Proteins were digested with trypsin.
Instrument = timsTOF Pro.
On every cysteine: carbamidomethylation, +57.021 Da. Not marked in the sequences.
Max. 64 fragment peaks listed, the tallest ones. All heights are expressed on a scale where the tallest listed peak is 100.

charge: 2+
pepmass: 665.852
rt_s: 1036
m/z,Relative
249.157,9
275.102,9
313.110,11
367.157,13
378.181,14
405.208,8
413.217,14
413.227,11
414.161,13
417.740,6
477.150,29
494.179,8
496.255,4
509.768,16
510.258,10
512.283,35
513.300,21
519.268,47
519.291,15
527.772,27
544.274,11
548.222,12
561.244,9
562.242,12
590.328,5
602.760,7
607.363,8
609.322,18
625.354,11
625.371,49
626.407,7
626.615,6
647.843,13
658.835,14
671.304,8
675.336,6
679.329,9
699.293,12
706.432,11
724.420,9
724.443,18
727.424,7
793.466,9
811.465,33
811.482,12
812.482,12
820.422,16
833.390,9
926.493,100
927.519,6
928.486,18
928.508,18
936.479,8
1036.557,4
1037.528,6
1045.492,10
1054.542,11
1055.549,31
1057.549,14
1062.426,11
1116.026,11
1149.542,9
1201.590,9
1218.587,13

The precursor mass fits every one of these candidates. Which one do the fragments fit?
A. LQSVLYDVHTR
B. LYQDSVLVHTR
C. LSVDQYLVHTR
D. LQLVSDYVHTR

The answer is B, LYQDSVLVHTR. b and y ions matched in the spectrum: 3 for A, 8 for B, 4 for C and 3 for D.

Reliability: 99%
Identified fragments: y3 413.227, y5 625.371, y6 724.443, y7 811.482, y8 926.493, y10^2 609.322, b3 405.208, b9 1055.549, y5-H2O 607.363, y6-H2O 706.432, y7-H2O 793.466, y9-H2O 1036.557, b9-H2O 1037.528, b9-H2O^2 519.268, a2 249.157, y7 M+1 812.482